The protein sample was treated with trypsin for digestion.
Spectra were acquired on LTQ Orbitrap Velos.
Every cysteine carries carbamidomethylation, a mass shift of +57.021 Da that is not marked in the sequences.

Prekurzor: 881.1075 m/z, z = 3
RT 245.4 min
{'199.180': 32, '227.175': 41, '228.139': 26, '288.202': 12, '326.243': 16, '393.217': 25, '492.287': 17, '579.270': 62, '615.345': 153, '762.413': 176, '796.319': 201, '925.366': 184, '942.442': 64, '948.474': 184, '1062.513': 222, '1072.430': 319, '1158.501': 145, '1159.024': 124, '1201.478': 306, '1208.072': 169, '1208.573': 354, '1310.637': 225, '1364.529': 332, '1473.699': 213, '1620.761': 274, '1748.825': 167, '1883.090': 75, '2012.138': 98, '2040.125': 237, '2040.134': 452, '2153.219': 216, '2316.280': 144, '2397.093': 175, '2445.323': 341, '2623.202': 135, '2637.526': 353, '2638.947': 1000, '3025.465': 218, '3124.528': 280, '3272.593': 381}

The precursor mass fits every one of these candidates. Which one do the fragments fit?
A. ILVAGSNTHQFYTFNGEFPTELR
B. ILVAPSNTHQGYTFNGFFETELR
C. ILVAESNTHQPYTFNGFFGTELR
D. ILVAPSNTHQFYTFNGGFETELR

Answer: A

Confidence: firm, 99%
Interpreted peaks: 199.18 a2, 227.18 b2, 288.20 y2, 326.24 b3, 615.35 y5, 762.41 y6, 948.47 y8, 1062.51 y9, 1208.07 y21++, 1208.57 y21++ isotope, 1310.64 y11, 1473.70 y12, 1620.76 y13, 1748.83 y14